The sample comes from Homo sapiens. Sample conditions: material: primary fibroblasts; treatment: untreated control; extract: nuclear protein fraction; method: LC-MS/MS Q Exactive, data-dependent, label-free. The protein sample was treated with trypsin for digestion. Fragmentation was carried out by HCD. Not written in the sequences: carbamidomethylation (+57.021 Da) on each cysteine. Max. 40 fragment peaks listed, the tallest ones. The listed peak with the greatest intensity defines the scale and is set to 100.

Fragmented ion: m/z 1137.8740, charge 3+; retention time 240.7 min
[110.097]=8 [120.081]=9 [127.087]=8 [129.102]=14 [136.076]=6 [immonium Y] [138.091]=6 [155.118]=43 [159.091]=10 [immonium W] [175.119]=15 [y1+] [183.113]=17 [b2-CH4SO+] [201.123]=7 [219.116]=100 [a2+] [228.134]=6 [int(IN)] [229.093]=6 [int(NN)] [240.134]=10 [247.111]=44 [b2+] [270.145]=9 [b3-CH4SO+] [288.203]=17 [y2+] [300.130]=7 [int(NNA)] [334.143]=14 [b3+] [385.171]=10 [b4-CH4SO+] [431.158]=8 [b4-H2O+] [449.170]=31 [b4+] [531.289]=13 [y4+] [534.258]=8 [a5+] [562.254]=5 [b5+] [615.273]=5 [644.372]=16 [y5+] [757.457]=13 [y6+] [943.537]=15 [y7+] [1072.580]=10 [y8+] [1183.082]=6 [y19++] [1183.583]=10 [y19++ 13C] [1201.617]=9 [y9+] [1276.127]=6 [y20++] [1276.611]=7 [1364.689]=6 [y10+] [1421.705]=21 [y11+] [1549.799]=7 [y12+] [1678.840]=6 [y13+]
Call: M(ox)VSDINNAWGCLEQVEKGYEEWLLNEIR
Assignment confidence: 99%
Intensity explained: 80% | Bonds covered: 18 of 27 | Taxon: Homo sapiens | Neutral mass: 3410.600 Da | Residues whose order the peaks leave open: M1-V2, N6-A8, G10-V15, N25-E26